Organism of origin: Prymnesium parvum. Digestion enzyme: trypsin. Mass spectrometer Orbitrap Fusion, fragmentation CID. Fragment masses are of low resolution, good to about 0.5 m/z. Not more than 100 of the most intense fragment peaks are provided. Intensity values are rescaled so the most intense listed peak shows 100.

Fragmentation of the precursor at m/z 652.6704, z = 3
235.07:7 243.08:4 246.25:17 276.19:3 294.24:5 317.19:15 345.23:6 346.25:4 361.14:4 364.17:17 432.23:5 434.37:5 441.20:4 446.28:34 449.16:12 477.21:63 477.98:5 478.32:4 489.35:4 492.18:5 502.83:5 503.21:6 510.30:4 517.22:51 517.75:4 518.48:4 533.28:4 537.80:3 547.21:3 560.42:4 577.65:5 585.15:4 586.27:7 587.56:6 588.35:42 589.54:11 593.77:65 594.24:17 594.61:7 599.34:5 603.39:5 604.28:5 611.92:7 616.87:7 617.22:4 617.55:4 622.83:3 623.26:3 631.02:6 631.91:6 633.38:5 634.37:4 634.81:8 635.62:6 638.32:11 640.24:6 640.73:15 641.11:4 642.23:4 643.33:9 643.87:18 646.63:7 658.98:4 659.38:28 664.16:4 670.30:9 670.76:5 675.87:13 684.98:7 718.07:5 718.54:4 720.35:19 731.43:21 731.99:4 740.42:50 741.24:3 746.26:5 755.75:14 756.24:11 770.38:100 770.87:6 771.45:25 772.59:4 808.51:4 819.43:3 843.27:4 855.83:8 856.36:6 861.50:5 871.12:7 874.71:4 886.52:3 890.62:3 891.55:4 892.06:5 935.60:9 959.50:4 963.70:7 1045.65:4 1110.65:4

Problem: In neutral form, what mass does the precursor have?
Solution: The value is 1954.989 Da, the product of (m/z − 1.00728) and 3.

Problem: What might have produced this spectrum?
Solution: YAELPPVPLETSAAAEAAR
Reliability: confident, 99%

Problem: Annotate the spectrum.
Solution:
m/z 235.07: b2
m/z 246.25: y2
m/z 317.19: y3
m/z 364.17: b3
m/z 446.28: y4
m/z 449.16: a4
m/z 477.21: b4
m/z 517.22: y5
m/z 588.35: y6
m/z 589.54: y6 13C
m/z 593.77: y12(2+)
m/z 643.33: y13(2+) or a6
m/z 659.38: y7
m/z 675.87: b13-18(2+)
m/z 720.35: b14(2+)
m/z 731.43: y15-18(2+)
m/z 740.42: y15(2+)
m/z 755.75: b15(2+)
m/z 770.38: b7
m/z 855.83: b17(2+)
m/z 861.50: y17(2+)

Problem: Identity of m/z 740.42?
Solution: The peak at m/z 740.42 comes from y15(2+), that is, the last 15 residues (PPVPLETSAAAEAAR), charge 2+.

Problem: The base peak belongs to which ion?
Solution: The peak at m/z 770.38 belongs to b7, i.e. the first 7 residues (YAELPPV), charge 1+.

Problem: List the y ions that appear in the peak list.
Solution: y2, y3, y4, y5, y6, y7, y12, y15 and y17.

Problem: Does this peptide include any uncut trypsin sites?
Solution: Count: 0.